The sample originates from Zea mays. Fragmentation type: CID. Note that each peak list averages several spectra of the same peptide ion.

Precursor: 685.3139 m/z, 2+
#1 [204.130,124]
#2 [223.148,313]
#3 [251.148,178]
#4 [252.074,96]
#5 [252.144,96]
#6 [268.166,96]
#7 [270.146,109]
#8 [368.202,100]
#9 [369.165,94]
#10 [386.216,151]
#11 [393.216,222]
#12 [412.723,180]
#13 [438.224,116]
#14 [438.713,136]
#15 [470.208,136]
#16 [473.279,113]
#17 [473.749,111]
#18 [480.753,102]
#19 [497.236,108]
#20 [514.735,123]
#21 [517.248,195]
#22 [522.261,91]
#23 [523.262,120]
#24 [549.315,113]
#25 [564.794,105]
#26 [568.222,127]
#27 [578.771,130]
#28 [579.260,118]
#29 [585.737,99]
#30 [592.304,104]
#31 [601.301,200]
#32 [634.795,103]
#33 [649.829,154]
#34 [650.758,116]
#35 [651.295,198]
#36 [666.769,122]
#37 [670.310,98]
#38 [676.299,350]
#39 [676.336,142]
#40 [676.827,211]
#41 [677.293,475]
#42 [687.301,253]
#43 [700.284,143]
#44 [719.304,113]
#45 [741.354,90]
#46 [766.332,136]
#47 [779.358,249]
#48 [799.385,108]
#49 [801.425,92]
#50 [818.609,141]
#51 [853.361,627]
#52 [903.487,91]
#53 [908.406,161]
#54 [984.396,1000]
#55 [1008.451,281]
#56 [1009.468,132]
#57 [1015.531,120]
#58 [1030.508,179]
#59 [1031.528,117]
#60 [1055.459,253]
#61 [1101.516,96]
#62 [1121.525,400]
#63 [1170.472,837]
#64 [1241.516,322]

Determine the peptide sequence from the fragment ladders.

For precursor m/z 685.3139 and charge 2+: neutral mass 1368.613 Da.

Take water plus a proton (19.018) as the start and read the y series from the C-terminus:
y(n) 393.216: +374.198 = a gap of unknown composition
y(n) 522.261: +129.045 = E
y(n) 651.295: +129.034 = E
y(n) 766.332: +115.037 = D
y(n) 853.361: +87.029 = S
y(n) 984.396: +131.035 = M
y(n) 1170.472: +186.076 = W
y(n) 1241.516: +71.044 = A
Going from the last y ion to the whole peptide (MH+): 128.10 = K

Stepping through the b ions from the N-terminus, beginning from a proton (1.007):
b(n) 386.216: +385.209 = a gap of unknown composition
b(n) 517.248: +131.032 = M
b(n) 719.304: +202.056 = possibly D + S (order not shown)

Combined: KAWMSDEE[374.198]. These steps give only the mass of each gap.

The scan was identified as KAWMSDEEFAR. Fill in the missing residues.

Gap 374.198 -> FAR (374.207)
Calculated mass 1368.613 Da; observed 1368.613 Da.

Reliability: almost certain
What each peak is:
368.202  b3-H2O+
386.216  b3+
393.216  y3+
517.248  b4+
522.261  y4+
585.737  y9++
651.295  y5+
676.299  prec-H2O++
719.304  b6+
766.332  y6+
853.361  y7+
984.396  y8+
1170.472  y9+
1241.516  y10+